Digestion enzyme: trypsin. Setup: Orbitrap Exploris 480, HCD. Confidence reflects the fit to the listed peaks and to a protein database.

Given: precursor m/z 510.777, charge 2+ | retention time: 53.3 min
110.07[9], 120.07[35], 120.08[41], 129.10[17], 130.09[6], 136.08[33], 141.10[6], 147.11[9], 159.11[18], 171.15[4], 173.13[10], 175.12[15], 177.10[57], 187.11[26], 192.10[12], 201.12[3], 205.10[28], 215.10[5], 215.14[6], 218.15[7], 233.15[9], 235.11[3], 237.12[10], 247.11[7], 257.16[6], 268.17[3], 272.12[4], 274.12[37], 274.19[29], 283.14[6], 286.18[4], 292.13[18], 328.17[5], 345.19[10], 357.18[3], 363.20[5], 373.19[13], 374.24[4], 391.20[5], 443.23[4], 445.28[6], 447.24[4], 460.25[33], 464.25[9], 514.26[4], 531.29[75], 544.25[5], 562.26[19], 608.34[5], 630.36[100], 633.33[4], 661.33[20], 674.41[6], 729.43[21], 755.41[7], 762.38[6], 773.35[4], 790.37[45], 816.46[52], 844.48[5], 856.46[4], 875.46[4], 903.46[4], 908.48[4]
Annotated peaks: 175.12: y1 +R, 274.19: y2 +V, 460.25: y4 +GE, 531.29: y5 +A, 630.36: y6 +V, 729.43: y7 +V, 816.46: y8 +S, 205.10: b2 +GF, 292.13: b3 +S, 391.20: b4 +V, 257.16: y2-NH3, 443.23: y4-NH3, 514.26: y5-NH3, 274.12: b3-H2O, 373.19: b4-H2O, 177.10: a2, 363.20: a4, 159.11: internal SV-CO, 187.11: internal SV, 235.11: internal FS, 268.17: internal SVV-H2O, 286.18: internal SVV, 357.18: internal VAGE, 120.08: immonium F
ID: GFSVVAGEVR (99%)
Modified residues: none
Formula: C45H73N13O14
Explained intensity: 61%
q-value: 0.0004
Precursor neutral mass: 1019.539 Da
Residues the ladder does not order: G1-F2, G7-E8
Likely co-fragmented peptide: YTFYAGVAK, charge 2, m/z 510.26; its peaks: 147.11: y1, 218.15: y2, 374.24: y4, 445.28: y5, 608.34: y6, 755.41: y7, 856.46: y8